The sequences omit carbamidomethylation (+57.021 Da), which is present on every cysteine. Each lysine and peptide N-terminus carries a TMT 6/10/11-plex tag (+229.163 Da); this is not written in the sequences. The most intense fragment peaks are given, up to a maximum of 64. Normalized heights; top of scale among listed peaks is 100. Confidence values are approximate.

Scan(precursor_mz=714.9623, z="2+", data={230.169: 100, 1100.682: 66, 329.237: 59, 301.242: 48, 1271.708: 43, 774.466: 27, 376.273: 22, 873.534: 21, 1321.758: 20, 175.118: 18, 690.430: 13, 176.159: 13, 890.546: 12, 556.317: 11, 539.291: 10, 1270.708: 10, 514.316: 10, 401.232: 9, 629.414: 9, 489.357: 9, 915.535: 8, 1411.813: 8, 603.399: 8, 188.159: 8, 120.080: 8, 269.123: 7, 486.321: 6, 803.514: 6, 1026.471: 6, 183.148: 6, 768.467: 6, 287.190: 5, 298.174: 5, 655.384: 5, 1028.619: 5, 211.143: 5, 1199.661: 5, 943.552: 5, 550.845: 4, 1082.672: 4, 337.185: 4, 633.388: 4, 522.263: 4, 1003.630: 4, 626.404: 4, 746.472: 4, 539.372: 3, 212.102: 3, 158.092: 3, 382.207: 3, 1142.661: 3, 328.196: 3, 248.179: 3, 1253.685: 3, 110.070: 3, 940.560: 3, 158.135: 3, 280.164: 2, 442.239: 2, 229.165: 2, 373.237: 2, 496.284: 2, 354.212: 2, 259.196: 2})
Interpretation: VPLSLSNLK - 99%
Modified residues: only the fixed ones
Theoretical neutral mass: 1427.9117 Da
Matched intensity: 52%
Cleavages seen: 8 of 8
From protein: MAM domain-containing protein (NEMVEDRAFT_v1g202227, A7RU67)
Location: 137-145
Measured neutral mass: 1427.910 Da
Peaks accounted for: y(1) +K 376.273, y(2) +L 489.357, y(3) +N 603.399, y(4) +S 690.430, y(5) +L 803.514, y(6) +S 890.546, y(7) +L 1003.630, y(8) +P 1100.682, y(8)^2 550.845, b(1) +V 329.237, b(3) +PL 539.372, b(4) +S 626.404, b(7) +LSN 940.560, y(8)-H2O 1082.672, a(1) 301.242, internal PLS-H2O 280.164, internal PLS 298.174, tag ion 230.169

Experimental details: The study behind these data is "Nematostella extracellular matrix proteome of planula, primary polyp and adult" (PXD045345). The material is from Nematostella vectensis. Mesoglea decellularized with N-lauryl-sarcosinate and water washes; proteins solubilized in 1 M DTT at 90 °C, TCA precipitated, SP3 trypsin digestion, TMT10plex labelling pooled as TMT9plex, offline high pH RP fractionation, LC-MS/MS on Q Exactive. Sample details: material: decellularized mesoglea (extracellular matrix). Digestion: trypsin. Data acquired on Q Exactive.